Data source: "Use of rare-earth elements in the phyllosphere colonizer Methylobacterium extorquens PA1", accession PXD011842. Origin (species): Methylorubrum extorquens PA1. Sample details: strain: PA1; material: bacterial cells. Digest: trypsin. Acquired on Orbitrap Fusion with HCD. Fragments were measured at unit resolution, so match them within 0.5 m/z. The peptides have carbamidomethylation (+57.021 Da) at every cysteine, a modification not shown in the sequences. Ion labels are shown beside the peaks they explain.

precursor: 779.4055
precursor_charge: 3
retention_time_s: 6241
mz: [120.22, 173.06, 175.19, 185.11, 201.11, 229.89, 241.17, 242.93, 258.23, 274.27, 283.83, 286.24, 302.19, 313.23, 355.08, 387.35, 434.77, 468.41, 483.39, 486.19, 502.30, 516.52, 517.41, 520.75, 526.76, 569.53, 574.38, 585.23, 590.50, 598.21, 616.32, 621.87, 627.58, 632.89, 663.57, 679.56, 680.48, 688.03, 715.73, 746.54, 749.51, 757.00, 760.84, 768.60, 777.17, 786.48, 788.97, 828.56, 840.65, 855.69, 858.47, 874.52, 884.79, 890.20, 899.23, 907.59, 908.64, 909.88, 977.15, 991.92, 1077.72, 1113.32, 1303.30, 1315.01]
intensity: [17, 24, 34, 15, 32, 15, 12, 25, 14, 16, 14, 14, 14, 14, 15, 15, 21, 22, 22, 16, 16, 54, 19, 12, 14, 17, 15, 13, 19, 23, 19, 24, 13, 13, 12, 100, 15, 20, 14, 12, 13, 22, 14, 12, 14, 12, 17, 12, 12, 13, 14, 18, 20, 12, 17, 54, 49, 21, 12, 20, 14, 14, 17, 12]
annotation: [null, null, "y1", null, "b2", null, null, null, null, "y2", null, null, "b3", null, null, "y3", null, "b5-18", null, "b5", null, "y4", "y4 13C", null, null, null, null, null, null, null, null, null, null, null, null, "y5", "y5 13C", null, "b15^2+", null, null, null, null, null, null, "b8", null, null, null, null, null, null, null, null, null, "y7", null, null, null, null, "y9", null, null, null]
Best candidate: AETLAQTALADSSGLDLYELVR
P(correct): 0.99
Modified residues: none
Molecular formula: C101H166N26O37
Theoretical neutral mass: 2335.1907 Da
Observed mass: 2335.195 Da